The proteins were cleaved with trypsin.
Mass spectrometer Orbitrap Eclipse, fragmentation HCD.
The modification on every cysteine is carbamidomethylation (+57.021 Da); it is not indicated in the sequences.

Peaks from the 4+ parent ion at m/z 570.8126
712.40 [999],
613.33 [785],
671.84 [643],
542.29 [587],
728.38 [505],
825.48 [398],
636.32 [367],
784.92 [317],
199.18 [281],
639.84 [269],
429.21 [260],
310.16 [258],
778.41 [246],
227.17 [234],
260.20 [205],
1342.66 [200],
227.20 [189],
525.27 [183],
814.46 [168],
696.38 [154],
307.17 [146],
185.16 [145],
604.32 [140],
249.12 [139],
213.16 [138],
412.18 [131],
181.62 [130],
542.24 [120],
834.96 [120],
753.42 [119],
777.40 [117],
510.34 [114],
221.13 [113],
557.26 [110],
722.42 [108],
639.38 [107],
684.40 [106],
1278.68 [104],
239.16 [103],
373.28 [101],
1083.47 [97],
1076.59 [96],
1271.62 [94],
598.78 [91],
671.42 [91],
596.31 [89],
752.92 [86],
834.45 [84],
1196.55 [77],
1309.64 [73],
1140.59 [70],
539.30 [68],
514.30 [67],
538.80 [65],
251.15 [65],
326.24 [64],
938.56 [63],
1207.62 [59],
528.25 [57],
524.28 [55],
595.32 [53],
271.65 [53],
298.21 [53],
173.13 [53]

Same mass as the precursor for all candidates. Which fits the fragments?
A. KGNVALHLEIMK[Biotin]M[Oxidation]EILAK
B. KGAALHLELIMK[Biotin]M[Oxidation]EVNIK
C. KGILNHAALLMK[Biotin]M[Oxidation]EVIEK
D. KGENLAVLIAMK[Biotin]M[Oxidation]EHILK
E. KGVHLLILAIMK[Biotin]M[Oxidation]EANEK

Which one? D, KGENLAVLIAMK[Biotin]M[Oxidation]EHILK.

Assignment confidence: 0.85
Annotation:
  260.20 y2 +LK
  373.28 y3 +I
  510.34 y4 +H
  639.38 y5 +E
  1140.59 y7 +K[Biotin]M[Oxidation]
  1271.62 y8 +M
  636.32 y8(2+)
  1342.66 y9 +A
  671.84 y9(2+)
  728.38 y10(2+) +I
  784.92 y11(2+) +L
  834.45 y12(2+) +V
  429.21 b4
  542.29 b5 +L
  271.65 b5(2+)
  613.33 b6 +A
  307.17 b6(2+)
  712.40 b7 +V
  825.48 b8 +L
  938.56 b9 +I
  722.42 y6-64
  1076.59 y7-64
  1207.62 y8-64
  604.32 y8-64(2+)
  1278.68 y9-64
  639.84 y9-64(2+)
  696.38 y10-64(2+)
  752.92 y11-64(2+)
  412.18 b4-17
  524.28 b5-18
  525.27 b5-17
  595.32 b6-18
  596.31 b6-17
  514.30 a5
  684.40 a7
  185.16 int VL-28
  199.18 int LI-28
  213.16 int VL
  227.17 int LI
  251.15 int HI
  298.21 int LIA
  326.24 int VLI
  557.26 int AMK[Biotin]
  753.42 y11-64(2+) M+1
  834.96 y12(2+) M+1